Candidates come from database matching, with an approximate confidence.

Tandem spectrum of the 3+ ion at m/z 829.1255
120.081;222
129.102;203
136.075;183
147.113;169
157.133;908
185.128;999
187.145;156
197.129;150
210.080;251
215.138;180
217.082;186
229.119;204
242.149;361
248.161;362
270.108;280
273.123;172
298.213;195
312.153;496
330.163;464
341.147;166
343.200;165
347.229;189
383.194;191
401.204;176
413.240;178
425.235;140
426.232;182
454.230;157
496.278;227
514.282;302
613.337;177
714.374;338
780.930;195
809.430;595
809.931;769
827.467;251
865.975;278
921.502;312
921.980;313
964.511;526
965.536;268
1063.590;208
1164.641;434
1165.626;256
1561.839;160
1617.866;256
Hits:
1. ALLDTLQLGPDALTVHLTHEVTK 0.99
Precursor mass error: -1.7 ppm
Explained intensity: 76%
Cleavages seen: 16 of 22
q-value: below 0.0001
Organism: Rattus norvegicus
Measured neutral mass: 2484.355 Da
Identified fragments:
120.081;222 [none]
129.102;203 [y1-H2O]
136.075;183 [none]
147.113;169 [y1]
157.133;908 [a2]
185.128;999 [b2]
187.145;156 [internal TL-CO]
197.129;150 [internal TL-H2O]
210.080;251 [none]
215.138;180 [internal TL]
217.082;186 [internal DT]
229.119;204 [internal LD]
242.149;361 [internal LQ]
248.161;362 [y2]
270.108;280 [internal GPD]
273.123;172 [none]
298.213;195 [b3]
312.153;496 [none]
330.163;464 [none]
341.147;166 [internal GPDA]
343.200;165 [internal TLQ]
347.229;189 [y3]
383.194;191 [internal LGPD]
401.204;176 [internal DALT]
413.240;178 [b4]
425.235;140 [none]
426.232;182 [none]
454.230;157 [none]
496.278;227 [b5-H2O]
514.282;302 [b5]
613.337;177 [y5]
714.374;338 [y6]
780.930;195 [y14 2+]
809.430;595 [y15 2+]
809.931;769 [y15 2+ isotope]
827.467;251 [y7]
865.975;278 [y16 2+]
921.502;312 [y17-NH3 2+]
921.980;313 [none]
964.511;526 [y8]
965.536;268 [none]
1063.590;208 [y9]
1164.641;434 [y10]
1165.626;256 [none]
1561.839;160 [none]
1617.866;256 [y15]

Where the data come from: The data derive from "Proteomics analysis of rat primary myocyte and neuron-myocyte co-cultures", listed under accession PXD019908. Species of origin: Rattus norvegicus. The proteins were cleaved with trypsin. Analysis was carried out on Q Exactive.